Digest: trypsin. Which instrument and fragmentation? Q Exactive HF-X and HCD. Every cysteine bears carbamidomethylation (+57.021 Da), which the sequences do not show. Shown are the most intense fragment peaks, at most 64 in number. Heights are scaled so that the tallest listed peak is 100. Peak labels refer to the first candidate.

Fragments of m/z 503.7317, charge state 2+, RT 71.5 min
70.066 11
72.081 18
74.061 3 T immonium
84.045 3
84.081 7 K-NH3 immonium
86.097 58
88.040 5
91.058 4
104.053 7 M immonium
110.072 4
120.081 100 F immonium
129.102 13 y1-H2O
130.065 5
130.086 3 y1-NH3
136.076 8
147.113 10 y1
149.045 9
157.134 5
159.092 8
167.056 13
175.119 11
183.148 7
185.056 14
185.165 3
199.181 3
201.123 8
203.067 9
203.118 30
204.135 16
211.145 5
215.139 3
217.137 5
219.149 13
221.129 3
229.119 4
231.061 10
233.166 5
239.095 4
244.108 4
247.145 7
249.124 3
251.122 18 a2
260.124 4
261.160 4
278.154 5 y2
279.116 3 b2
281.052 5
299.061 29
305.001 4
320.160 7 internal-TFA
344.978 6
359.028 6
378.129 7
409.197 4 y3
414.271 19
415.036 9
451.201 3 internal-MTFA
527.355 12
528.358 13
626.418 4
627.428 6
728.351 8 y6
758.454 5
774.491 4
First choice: FMTFAMMK
Conf.: strong
Molecular formula: C46H71N9O10S3; Precursor error: +0.2 ppm; Share of listed intensity explained: 30%; Bond coverage: 4 of 7; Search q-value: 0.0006